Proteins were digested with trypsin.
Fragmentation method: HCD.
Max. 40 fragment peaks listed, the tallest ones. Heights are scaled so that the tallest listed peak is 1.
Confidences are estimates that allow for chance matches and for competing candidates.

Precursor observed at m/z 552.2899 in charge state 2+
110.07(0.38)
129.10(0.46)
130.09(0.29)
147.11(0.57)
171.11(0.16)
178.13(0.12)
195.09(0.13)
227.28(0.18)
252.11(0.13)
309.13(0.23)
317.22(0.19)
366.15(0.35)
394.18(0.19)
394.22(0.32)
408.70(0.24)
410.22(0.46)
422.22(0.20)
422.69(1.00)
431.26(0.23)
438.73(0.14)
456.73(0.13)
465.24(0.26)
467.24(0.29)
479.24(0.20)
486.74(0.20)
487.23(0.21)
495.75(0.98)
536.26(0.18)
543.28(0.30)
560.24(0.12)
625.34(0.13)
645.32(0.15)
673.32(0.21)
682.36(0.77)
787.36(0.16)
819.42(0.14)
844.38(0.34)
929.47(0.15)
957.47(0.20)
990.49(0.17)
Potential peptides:
1. LGGGHGGHNGLK, probability 99%
PTMs: none | Elemental formula: C46H74N18O14 | Error: +1.9 ppm | Bond coverage: 11 of 11 | Order taken from the database: none
Marked peaks:
147.11	y1
317.22	y3
431.26	y4
625.34	y6
682.36	y7
819.42	y8
410.22	y8^2+
438.73	y9^2+
467.24	y10^2+
990.49	y11
495.75	y11^2+
171.11	b2
422.22	b5
479.24	b6
536.26	b7
673.32	b8
787.36	b9
394.18	b9^2+
844.38	b10
422.69	b10^2+
957.47	b11
129.10	y1-H2O
130.09	y1-NH3
487.23	y11-NH3^2+
394.22	a5
645.32	a8
929.47	a11
543.28	parent-H2O^2+
195.09	int(GH)
252.11	int(HN)
309.13	int(GHN)
366.15	int(GGHN)
110.07	H immonium